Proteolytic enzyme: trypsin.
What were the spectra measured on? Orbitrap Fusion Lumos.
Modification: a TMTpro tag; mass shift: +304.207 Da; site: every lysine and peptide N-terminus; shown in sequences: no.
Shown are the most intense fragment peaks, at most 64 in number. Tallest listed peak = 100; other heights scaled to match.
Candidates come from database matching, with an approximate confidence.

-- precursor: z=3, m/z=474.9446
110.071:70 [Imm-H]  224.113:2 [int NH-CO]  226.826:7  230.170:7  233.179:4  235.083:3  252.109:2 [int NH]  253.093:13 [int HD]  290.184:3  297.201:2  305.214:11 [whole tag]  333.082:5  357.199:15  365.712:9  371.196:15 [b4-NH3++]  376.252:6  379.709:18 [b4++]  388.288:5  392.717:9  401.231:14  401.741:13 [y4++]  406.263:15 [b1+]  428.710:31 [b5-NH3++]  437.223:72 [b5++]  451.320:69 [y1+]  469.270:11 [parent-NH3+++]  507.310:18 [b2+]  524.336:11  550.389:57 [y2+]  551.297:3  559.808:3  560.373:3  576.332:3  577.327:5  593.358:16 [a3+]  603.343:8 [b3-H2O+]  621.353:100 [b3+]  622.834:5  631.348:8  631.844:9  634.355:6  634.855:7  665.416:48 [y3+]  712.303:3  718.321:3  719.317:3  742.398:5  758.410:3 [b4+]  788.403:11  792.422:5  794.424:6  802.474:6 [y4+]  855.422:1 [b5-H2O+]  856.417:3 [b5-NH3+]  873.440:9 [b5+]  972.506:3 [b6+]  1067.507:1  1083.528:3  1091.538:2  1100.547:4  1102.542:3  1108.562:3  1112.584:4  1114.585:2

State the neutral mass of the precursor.
Using (m/z − 1.00728) × 3, the mass is 1421.812 Da.

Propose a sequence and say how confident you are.
TTNHDVK
Assignment confidence: 0.99

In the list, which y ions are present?
y1, y2, y3 and y4.

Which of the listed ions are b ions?
b1, b2, b3, b4, b5 and b6.

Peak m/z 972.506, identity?
Assignment for m/z 972.506: b6+, i.e. the first 6 residues (TTNHDV), charge 1+.

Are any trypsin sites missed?
There are none.